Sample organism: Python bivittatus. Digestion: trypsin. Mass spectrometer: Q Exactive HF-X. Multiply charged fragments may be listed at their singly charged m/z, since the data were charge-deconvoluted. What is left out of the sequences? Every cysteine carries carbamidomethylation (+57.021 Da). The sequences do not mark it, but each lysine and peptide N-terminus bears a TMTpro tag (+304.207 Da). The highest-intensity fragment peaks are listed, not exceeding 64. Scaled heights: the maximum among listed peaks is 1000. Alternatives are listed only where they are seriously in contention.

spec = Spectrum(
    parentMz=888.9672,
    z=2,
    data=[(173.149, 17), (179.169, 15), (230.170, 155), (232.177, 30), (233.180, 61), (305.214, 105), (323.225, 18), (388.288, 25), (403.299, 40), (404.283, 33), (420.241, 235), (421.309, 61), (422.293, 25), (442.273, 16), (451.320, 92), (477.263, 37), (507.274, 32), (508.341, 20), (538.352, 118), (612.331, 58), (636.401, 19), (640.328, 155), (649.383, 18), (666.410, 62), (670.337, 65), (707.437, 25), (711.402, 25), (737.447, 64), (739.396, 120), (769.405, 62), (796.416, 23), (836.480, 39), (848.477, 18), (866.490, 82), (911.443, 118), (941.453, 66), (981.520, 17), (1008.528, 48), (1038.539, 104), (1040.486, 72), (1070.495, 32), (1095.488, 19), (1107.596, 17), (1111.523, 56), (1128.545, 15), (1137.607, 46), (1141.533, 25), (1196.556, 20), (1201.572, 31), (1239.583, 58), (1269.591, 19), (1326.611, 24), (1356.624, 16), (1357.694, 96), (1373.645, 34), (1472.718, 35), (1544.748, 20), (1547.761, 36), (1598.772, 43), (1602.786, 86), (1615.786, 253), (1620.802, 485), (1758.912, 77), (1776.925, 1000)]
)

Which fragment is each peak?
{"451.320": "y1 +K", "508.341": "y2 +G", "636.401": "y3 +Q", "707.437": "y4 +A", "836.480": "y5 +E", "1008.528": "y7 +GD", "1107.596": "y8 +V", "1357.694": "y10 +SY", "420.241": "b1 +D", "507.274": "b2 +S", "670.337": "b3 +Y", "769.405": "b4 +V", "941.453": "b6 +GD", "1070.495": "b7 +E", "1141.533": "b8 +A", "1269.591": "b9 +Q", "1326.611": "b10 +G", "1776.925": "parent", "305.214": "intact tag"}

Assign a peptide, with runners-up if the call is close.
DSYVGDEAQGK (99%)

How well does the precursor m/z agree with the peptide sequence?
Theory gives m/z 888.9666; the error is then +0.7 ppm.

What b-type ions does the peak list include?
b1, b2, b3, b4, b6, b7, b8, b9 and b10.